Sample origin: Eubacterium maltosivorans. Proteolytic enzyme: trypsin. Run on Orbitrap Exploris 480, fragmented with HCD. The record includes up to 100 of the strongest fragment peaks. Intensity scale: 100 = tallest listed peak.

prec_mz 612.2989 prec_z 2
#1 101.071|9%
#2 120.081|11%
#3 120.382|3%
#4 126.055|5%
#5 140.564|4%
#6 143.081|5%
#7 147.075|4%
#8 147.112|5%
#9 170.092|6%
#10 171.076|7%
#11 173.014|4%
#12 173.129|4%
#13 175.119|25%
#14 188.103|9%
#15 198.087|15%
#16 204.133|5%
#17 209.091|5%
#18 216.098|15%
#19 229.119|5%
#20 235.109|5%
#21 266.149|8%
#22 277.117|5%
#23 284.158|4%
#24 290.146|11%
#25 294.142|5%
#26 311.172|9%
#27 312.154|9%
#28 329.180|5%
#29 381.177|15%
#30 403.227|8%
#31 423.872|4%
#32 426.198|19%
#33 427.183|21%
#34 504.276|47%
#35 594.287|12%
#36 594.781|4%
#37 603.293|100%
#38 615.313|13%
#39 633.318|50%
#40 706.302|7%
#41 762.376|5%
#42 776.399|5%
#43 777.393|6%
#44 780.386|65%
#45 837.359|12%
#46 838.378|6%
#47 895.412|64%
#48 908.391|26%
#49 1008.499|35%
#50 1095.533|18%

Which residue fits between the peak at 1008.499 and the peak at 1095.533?
The separation is 87.034, consistent with serine (S) at residue mass 87.032.

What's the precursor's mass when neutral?
1222.583 Da, which is the difference m/z − 1.00728 multiplied by 2.

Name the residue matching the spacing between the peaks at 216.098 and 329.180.
A residue mass of 113.084, that of leucine or isoleucine (L/I), matches the observed gap of 113.082.

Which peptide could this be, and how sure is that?
1. QSLDFETIDR (prob. 99%)

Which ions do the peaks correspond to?
  603.293 parent-H2O++
  780.386 y6
  895.412 y7
  633.318 y5
  504.276 y4
  1008.499 y8
  175.119 y1
  427.183 b4-NH3
  426.198 b4-H2O
  1095.533 y9
  198.087 b2-H2O
  216.098 b2
  615.313 y5-H2O
  120.081 immonium F
  290.146 y2
  188.103 a2
  312.154 b3-NH3
  311.172 b3-H2O
  101.071 a1
  403.227 y3
  277.117 int. FE
  229.119 int. LD
  329.180 b3
  762.376 y6-H2O